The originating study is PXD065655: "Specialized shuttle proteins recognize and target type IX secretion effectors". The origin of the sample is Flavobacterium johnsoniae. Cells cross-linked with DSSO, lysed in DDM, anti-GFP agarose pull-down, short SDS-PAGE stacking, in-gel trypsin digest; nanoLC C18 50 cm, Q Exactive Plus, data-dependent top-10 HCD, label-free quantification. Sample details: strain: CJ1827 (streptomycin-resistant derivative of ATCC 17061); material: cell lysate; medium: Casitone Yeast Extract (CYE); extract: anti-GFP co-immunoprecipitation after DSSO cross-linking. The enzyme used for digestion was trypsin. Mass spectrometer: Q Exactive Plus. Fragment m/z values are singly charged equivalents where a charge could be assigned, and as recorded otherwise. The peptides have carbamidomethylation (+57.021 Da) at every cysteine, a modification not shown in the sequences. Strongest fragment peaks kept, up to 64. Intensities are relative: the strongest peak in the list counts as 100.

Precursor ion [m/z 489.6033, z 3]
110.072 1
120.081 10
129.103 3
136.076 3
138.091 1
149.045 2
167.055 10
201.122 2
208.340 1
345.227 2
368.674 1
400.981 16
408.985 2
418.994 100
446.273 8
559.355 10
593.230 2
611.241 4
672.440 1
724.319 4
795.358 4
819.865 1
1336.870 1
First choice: (+27.99)-HAASSELAIITIGR (very low, 25%); alternatively HAAS(+27.99)SELAIITIGR (very low, 5%); alternatively HAASS(+27.99)ELAIITIGR (very low, 5%); alternatively another sequence or form (moderate, 65%)
The site of the modification is ambiguous.
Neutral mass: 1465.788 Da
Annotated peaks (best match):
m/z 110.072: H immonium
m/z 345.227: y3
m/z 446.273: y4
m/z 559.355: y5
m/z 593.230: b6-H2O
m/z 611.241: b6
m/z 672.440: y6
m/z 724.319: b7
m/z 795.358: b8